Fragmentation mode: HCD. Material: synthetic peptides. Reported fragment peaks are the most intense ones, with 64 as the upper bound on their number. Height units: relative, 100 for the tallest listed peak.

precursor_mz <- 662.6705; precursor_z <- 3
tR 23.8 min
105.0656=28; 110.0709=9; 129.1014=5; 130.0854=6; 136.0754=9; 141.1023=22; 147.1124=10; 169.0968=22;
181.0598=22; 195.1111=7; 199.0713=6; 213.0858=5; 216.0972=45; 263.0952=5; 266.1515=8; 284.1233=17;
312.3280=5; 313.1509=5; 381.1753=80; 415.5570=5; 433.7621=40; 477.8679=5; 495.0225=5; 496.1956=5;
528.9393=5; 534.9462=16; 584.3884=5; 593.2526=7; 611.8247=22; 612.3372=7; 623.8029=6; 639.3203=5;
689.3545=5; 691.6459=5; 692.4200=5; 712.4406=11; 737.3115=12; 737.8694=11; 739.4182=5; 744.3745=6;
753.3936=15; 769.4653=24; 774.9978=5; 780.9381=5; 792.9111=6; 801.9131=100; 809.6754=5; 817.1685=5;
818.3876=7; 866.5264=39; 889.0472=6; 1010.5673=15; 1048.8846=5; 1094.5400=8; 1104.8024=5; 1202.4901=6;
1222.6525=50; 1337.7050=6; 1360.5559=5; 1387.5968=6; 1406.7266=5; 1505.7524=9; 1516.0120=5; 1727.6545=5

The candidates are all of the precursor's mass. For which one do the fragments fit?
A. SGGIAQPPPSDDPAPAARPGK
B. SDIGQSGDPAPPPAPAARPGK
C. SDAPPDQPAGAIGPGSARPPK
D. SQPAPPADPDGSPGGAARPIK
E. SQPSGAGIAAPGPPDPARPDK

SQPAPPADPDGSPGGAARPIK, labeled D.

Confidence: near certain
Annotation: {"y1-H2O": 129.1014, "y1-NH3": 130.0854, "int(PA-CO)": 141.1023, "y1": 147.1124, "int(PA)": 169.0968, "int(PP)": 195.1111, "b2-NH3": 199.0713, "int(DP)": 213.0858, "b2": 216.0972, "int(PAP)": 266.1515, "int(PAD)": 284.1233, "b3": 313.1509, "int(PPAD)": 381.1753, "y9++": 433.7621, "y5": 584.3884, "int(PPADPD)": 593.2526, "y13++": 611.8247, "y7": 712.4406, "y16-H2O++": 744.3745, "y16++": 753.3936, "y8": 769.4653, "y17-H2O++": 792.9111, "y17++": 801.9131, "y9": 866.5264, "y11": 1010.5673, "y13": 1222.6525, "y14": 1337.7050, "y16": 1505.7524}